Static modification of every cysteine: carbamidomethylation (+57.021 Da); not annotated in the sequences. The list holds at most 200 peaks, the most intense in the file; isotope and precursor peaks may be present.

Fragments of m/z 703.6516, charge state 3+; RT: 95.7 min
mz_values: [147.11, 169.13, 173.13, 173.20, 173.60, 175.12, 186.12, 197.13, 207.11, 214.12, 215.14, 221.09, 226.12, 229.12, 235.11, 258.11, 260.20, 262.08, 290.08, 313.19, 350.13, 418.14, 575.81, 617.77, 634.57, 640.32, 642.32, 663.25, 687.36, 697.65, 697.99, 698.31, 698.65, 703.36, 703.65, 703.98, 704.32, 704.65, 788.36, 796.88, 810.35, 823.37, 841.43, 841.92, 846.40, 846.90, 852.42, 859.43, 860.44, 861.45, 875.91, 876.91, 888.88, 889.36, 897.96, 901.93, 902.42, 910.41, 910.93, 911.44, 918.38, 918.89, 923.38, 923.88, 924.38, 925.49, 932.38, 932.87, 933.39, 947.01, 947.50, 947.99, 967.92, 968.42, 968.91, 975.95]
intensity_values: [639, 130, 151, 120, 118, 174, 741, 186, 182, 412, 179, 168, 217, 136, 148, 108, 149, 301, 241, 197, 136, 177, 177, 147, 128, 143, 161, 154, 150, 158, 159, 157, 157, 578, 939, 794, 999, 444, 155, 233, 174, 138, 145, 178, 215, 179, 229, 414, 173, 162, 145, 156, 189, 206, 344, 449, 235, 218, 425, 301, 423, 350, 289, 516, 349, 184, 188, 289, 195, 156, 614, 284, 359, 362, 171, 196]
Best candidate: unidentified

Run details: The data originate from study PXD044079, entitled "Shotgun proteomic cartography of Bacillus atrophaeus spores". Sample organism: Bacillus atrophaeus ATCC 9372. Digestion protease: trypsin. Spectrometer: Q Exactive HF.